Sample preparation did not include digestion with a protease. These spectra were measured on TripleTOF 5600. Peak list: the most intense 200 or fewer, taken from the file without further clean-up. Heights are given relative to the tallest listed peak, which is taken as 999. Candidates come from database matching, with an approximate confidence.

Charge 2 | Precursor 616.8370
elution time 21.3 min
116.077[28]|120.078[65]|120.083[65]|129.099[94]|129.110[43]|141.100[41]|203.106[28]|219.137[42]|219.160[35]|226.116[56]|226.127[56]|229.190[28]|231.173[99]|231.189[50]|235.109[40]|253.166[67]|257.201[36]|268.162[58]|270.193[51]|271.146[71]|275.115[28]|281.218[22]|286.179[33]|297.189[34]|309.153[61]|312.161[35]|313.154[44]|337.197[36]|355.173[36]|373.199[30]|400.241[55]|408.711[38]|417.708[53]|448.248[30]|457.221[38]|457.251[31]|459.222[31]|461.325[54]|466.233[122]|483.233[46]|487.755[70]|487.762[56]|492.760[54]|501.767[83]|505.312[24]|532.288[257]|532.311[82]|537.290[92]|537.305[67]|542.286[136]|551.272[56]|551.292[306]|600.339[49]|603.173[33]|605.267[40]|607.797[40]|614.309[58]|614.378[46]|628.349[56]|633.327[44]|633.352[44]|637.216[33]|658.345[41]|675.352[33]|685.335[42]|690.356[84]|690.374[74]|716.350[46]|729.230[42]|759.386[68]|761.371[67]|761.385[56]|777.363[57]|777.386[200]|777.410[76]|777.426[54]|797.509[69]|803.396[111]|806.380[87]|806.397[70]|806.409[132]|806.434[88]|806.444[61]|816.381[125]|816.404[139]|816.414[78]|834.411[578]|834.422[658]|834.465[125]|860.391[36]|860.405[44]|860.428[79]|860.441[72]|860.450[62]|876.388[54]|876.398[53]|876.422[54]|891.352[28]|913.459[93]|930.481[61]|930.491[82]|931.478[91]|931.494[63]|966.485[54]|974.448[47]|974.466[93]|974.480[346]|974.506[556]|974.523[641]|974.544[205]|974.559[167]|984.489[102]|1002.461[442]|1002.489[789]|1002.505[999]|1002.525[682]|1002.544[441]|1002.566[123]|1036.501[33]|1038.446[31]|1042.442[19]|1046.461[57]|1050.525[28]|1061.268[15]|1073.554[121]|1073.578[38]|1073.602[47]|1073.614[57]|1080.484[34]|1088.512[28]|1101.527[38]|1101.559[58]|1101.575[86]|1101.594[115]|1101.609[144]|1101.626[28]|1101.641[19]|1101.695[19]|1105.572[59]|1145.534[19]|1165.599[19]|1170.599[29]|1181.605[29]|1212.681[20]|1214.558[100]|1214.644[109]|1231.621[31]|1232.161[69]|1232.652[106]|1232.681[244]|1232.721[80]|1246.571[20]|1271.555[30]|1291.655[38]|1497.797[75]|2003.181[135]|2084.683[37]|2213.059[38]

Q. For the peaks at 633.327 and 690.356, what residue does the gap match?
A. Here the gap is 57.029, a match for glycine (G) with its residue mass of 57.021.

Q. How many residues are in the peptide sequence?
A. 12 residues.

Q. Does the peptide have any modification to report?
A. No, there is none to report.

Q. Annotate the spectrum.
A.
120.083 → immonium F
231.173 → y2+
253.166 → b2-NH3+
270.193 → b2+
313.154 → internal SGPA
400.241 → b3-NH3+
408.711 → b8-H2O++
417.708 → b8++
466.233 → b9++
532.288 → b4+
542.286 → b11-H2O++
551.292 → b11++
600.339 → y7+
633.327 → b5+
690.356 → b6+
759.386 → b7-H2O+
777.386 → b7+
816.404 → b8-H2O+
816.414 → y9+
834.411 → b8+
913.459 → b9-H2O+
931.478 → b9+
974.506 → a10+
984.489 → b10-H2O+
1002.505 → b10+
1073.578 → a11+
1101.575 → b11+

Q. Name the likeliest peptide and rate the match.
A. LRFDTGSGPAVL - 0.99

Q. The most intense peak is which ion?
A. You are looking at b10+ at m/z 1002.505, which corresponds to the first 10 residues (LRFDTGSGPA), charge 1+.

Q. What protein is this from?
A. Agrin (AGRN, O00468), residues 1432 to 1443.

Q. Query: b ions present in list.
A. b2, b4, b5, b6, b7, b8, b9, b10 and b11.